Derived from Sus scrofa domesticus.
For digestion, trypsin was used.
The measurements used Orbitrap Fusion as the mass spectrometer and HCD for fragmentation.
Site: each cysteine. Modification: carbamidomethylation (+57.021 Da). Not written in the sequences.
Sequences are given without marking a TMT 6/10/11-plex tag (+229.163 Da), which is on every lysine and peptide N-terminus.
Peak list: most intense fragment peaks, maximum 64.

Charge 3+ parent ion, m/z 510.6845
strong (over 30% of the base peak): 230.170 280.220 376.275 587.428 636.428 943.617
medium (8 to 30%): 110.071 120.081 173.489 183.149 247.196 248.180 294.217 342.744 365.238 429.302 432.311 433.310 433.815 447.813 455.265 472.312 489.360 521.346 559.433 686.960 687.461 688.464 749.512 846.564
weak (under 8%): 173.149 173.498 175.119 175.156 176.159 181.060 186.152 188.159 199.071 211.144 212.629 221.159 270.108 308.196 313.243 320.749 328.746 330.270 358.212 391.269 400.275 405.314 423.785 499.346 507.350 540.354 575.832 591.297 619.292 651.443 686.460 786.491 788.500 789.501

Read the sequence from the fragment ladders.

The neutral mass of the precursor (m/z 510.6845, 3+) is 1529.032 Da.

From the C-terminus, the y series, with water plus one proton (19.018) as its origin:
y1 376.275: +357.257 = K(+229.16)
y2 489.360: +113.085 = L/I
y3 636.428: +147.068 = F
y4 749.512: +113.084 = L/I
y5 846.564: +97.052 = P
y6 943.617: +97.053 = P
Between the last y ion and the whole peptide (MH+): 586.42 = K(+229.16) with the terminal +229.16

The sequence assigned to this spectrum is KPPIFLK, and its computed mass is 1529.031 Da. Note that the steps do not separate L from I.

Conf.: highly likely
Lower-ranked matches: KPPLFLK (less likely)
Fragment annotation (first sequence):
  230.170 whole tag
  943.617 y6
  636.428 y3
  376.275 y1
  587.428 b1
  294.217 b1 2+
  489.360 y2
  472.312 y6 2+
  846.564 y5
  447.813 b4 2+
  342.744 b2 2+
  521.346 b5 2+
  559.433 a1
  749.512 y4
  120.081 imm(F)
  455.265 internal PPIF
  308.196 internal PPI
  358.212 internal PIF
  423.785 y5 2+
  391.269 b3 2+